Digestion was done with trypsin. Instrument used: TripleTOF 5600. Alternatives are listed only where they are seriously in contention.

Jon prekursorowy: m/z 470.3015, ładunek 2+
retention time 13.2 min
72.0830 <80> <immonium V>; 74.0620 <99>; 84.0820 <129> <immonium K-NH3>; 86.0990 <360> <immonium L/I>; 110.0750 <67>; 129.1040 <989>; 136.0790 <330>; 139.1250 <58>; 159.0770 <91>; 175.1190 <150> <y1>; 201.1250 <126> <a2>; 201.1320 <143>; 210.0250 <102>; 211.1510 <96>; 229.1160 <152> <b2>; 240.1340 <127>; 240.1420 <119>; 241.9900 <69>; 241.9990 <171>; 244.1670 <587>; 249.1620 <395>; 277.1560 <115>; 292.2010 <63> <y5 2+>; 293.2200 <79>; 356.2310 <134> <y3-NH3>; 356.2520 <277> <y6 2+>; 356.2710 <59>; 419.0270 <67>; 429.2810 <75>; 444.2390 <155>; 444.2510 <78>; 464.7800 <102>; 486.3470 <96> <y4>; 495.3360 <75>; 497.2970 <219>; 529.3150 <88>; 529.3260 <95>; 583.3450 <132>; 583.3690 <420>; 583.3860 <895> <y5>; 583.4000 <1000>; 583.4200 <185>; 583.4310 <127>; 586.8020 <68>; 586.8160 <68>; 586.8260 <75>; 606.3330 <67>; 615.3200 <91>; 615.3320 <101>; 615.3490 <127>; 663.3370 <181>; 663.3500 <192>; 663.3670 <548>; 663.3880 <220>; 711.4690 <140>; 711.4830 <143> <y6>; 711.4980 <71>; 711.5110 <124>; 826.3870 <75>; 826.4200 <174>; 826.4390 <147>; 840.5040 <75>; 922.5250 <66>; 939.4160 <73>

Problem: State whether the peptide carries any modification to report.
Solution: The answer is no.

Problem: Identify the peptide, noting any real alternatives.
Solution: {"VEKPLVVR": "95%"}

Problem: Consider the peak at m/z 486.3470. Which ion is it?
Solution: m/z 486.3470 is identified as y4, representing the last 4 residues (LVVR), charge 1+.

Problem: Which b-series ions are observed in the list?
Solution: b2.